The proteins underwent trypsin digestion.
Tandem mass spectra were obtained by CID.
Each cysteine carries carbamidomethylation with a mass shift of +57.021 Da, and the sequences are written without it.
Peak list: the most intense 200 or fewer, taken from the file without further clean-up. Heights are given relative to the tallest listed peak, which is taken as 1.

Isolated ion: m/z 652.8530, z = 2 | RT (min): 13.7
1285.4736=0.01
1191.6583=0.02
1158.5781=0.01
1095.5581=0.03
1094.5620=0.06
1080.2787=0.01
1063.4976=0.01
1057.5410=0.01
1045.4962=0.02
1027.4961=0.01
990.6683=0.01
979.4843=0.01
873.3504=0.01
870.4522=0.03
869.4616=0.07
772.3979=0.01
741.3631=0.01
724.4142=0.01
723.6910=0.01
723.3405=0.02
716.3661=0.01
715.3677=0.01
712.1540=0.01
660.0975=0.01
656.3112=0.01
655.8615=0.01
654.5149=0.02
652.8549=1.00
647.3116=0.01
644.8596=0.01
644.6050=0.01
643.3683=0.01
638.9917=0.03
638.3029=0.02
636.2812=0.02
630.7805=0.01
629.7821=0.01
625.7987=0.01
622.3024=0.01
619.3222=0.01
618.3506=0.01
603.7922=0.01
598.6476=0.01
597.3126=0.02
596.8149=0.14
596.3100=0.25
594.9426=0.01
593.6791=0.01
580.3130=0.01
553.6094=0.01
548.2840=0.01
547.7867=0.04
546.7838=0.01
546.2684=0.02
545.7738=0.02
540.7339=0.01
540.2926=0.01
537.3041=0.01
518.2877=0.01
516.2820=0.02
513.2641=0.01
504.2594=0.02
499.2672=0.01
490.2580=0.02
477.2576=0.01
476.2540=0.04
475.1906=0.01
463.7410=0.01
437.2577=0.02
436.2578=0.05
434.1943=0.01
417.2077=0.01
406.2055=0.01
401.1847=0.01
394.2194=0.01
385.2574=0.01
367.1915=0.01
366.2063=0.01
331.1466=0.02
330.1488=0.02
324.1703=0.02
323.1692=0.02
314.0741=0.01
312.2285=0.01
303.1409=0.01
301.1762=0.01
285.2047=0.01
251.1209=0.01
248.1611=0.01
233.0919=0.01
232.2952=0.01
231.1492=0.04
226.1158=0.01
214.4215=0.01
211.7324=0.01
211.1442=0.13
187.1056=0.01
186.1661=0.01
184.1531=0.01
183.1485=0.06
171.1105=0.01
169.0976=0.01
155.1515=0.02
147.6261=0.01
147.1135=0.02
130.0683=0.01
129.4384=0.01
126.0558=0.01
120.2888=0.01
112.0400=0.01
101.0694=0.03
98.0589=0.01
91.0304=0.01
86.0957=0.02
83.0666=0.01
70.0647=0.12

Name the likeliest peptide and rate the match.
#1 IPPQPGPAAPMTK	0.99

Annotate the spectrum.
652.8549,precursor²⁺
596.3100,y(12)²⁺
596.8149,y(12)²⁺ iso1
211.1442,b(2)
70.0647,imm(P)
869.4616,y(9)
183.1485,a(2)
1094.5620,y(11)
436.2578,b(4)
547.7867,y(11)²⁺
476.2540,y(4)
1095.5581,y(11) iso1
101.0694,imm(Q)
330.1488,internal PMT
597.3126,y(12)²⁺ iso2
86.0957,imm(L/I)
147.1135,y(1)
490.2580,y(10)-H2O²⁺
323.1692,internal PPQ
516.2820,b(5)-NH3
437.2577,b(4) iso1
401.1847,internal APMT
548.2840,internal PQPGPA
184.1531,a(2) iso1
499.2672,y(10)²⁺
169.0976,internal PA
979.4843,y(10)-H2O
1158.5781,b(12)
715.3677,y(7)
248.1611,y(2)
772.3979,y(8)
1057.5410,b(11)
716.3661,y(7) iso1
477.2576,y(4) iso1